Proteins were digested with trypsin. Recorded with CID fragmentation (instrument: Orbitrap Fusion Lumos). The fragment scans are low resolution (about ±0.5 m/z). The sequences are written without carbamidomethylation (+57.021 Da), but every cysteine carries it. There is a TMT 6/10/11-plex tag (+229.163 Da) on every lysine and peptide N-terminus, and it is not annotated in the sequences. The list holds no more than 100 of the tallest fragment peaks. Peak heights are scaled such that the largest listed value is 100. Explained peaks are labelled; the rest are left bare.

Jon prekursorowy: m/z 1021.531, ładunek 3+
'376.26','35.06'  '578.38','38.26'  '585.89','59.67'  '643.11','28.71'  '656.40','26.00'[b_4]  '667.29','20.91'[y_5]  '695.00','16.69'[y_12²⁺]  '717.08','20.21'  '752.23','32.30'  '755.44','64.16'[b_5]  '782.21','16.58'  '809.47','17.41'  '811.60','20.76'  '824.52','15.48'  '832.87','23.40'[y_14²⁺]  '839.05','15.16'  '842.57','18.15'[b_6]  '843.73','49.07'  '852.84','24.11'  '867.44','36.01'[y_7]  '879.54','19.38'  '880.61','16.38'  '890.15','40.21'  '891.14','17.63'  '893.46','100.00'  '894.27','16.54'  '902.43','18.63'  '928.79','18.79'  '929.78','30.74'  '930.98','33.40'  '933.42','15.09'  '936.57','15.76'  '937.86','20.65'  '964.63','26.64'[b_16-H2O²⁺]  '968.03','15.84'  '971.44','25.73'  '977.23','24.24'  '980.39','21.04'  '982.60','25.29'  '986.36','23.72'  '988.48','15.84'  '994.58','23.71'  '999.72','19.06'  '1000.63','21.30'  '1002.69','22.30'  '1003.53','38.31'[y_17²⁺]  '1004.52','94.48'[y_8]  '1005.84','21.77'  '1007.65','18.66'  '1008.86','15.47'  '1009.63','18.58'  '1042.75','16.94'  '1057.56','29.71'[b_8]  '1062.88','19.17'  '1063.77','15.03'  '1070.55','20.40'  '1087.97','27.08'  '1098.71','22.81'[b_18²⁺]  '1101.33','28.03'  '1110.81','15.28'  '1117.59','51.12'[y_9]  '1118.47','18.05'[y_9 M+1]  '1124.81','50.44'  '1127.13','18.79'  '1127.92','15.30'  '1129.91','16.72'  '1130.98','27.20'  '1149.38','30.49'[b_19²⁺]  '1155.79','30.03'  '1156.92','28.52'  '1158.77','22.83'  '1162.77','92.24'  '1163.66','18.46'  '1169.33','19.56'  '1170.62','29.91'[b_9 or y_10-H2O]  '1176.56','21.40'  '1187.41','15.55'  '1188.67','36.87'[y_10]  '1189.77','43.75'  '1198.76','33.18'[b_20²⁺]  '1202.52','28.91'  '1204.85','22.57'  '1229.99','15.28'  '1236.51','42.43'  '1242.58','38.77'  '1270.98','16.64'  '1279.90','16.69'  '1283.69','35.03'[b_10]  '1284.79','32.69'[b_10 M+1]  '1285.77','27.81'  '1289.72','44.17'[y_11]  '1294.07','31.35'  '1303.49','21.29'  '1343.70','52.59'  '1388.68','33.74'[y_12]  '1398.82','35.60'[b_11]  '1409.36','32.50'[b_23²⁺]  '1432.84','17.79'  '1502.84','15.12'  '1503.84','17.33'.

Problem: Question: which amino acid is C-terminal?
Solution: Arginine [R].

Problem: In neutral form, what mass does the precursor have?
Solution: 3061.571 Da, which is the difference m/z − 1.00728 multiplied by 3.

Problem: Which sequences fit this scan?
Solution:
* NLAQVSTNLLDFEVTALHTVYEEAR, probability 0.99

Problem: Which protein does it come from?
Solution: Formimidoyltransferase-cyclodeaminase (Ftcd, O88618), residues 230 to 254.

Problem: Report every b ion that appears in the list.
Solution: b4, b5, b6, b8, b10, b11, b18, b19, b20 and b23.